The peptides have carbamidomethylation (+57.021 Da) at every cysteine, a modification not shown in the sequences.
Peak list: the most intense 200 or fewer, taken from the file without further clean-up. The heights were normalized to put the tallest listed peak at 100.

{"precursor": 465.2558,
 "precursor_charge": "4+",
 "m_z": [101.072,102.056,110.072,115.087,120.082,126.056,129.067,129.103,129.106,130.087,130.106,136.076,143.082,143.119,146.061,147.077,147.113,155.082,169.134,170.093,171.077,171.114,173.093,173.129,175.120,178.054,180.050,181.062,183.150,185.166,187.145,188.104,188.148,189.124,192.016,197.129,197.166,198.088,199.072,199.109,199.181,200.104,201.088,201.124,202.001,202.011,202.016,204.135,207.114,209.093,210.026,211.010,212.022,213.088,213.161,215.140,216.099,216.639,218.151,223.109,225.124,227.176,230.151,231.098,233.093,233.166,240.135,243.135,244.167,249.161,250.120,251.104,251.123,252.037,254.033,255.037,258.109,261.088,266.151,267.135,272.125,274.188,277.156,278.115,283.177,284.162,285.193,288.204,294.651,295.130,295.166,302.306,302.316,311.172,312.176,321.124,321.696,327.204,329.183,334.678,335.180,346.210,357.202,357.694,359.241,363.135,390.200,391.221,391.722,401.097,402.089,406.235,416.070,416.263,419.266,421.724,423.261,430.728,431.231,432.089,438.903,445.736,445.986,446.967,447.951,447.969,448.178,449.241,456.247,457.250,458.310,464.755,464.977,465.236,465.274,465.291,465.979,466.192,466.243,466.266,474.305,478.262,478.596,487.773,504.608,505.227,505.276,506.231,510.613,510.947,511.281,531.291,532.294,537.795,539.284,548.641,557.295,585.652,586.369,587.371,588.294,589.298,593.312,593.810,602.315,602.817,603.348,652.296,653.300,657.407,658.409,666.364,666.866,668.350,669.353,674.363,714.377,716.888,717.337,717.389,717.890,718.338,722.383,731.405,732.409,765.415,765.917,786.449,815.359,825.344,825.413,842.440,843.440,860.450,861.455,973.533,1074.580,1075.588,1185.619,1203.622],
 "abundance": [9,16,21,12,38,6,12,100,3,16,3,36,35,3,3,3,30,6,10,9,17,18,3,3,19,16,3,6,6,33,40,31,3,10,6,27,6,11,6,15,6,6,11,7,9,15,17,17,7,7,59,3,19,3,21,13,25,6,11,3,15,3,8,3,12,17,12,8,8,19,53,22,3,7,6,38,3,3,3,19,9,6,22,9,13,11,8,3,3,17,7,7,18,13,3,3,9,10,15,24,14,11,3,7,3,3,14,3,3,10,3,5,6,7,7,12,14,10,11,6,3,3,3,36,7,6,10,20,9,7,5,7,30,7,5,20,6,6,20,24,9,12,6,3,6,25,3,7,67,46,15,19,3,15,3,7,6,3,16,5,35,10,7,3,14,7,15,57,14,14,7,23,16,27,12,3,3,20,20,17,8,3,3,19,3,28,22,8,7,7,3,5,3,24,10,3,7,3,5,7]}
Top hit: NTLPTKETIEQEKQAK, very high, 99%
Modified residues: none
Formula: C79H136N22O29
Calculated mass: 1856.9844 Da
Share of listed intensity explained: 32%
From protein: Thymosin beta-10 (TMSB10, P21752)
Taxon: Bos taurus
Measured neutral mass: 1856.994 Da
Order taken from the database: N1-T2
Ion assignments:
- 129.103: y1-H2O
- 510.613: y13^3
- 510.947: y13^3+i
- 188.104: a2
- 147.113: y1
- 765.415: y13^2
- 216.099: b2
- 860.450: y7
- 666.364: y11^2
- 765.917: y13^2+i
- 716.888: y12^2
- 731.405: y6
- 717.389: y12^2+i
- 666.866: y11^2+i
- 102.056: immonium E
- 130.087: y1-NH3
- 603.348: y5
- 537.795: y9^2
- 511.281: y13^3+2i
- 329.183: b3
- 602.315: y10^2
- 311.172: b3-H2O
- 421.724: y7-H2O^2
- 478.262: y12^3
- 198.088: b2-H2O
- 218.151: y2
- 346.210: y3
- 431.231: y7^2+i
- 861.455: y7+i
- 430.728: y7^2
- 327.204: int(PTK)
- 474.305: y4
- 101.072: immonium Q
- 456.247: int(PTKE)
- 717.890: y12^2+2i
- 357.694: y6-NH3^2
- 1074.580: y9
- 201.124: y2-NH3
- 602.817: y10^2+i
- 593.312: y10-H2O^2
- 1203.622: y10
- 557.295: int(PTKET)
- 199.072: b2-NH3
- 478.596: y12^3+i
- 842.440: y7-H2O
- 1185.619: y10-H2O
- 357.202: y6-H2O^2
- 593.810: y10-H2O^2+i
- 714.377: y6-NH3
- 973.533: y8
- 732.409: y6+i
- 312.176: b3-H2O+i
- 1075.588: y9+i
- 130.106: y1-H2O+i
- 843.440: y7-H2O+i

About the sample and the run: Species: Bos taurus. Recorded for this sample: material: in vitro matured oocytes (pool of 200). The proteins had been digested by trypsin. Measurements were performed with Q Exactive as the instrument.